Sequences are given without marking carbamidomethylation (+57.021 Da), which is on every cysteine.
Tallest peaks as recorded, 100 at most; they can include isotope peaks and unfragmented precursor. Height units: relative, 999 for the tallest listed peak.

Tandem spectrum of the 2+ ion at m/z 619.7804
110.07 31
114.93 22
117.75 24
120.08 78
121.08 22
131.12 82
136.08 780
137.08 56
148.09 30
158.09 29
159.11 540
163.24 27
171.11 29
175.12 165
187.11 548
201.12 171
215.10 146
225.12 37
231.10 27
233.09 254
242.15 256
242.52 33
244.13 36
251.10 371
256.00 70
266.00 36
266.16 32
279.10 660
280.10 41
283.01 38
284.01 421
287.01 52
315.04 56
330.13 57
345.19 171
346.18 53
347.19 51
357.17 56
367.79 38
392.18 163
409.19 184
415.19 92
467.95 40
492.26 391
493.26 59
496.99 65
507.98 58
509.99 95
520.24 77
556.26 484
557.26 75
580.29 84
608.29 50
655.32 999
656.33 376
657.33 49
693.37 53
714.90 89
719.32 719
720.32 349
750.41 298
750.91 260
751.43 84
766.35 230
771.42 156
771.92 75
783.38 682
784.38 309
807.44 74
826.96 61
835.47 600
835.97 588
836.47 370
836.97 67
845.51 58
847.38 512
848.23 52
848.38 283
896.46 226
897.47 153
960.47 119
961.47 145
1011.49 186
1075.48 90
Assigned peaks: 120.08 is F immonium; 121.08 is F immonium isotope; 136.08 is Y immonium; 137.08 is Y immonium isotope; 158.09 is y1-NH3; 175.12 is y1; 251.10 is a2; 279.10 is b2; 280.10 is b2 isotope; 345.19 is y3-CH4SO; 357.17 is internal DIQ; 392.18 is b3; 409.19 is y3; 415.19 is y6-H2O²⁺; 492.26 is y4-CH4SO; 493.26 is y4-CH4SO isotope; 520.24 is b4; 556.26 is y4; 557.26 is y4 isotope; 655.32 is y5-CH4SO; 656.33 is y5-CH4SO isotope; 657.33 is y5-CH4SO 2nd isotope; 719.32 is y5; 720.32 is y5 isotope; 783.38 is y6-CH4SO; 784.38 is y6-CH4SO isotope; 847.38 is y6; 848.38 is y6 isotope; 896.46 is y7-CH4SO; 960.47 is y7; 1011.49 is y8-CH4SO; 1075.48 is y8
Best hit: YDIQYFSM(ox)R (0.99)
Modifications: oxidation on M8
Molecular formula: C56H79N13O17S
Calculated mass: 1237.5438 Da
Backbone bonds with an ion: 7 of 8
Protein match: Arginase-2, mitochondrial (ARG2, P78540)
Neutral mass: 1237.546 Da

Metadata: Source organism: Homo sapiens. Fragmentation technique: HCD.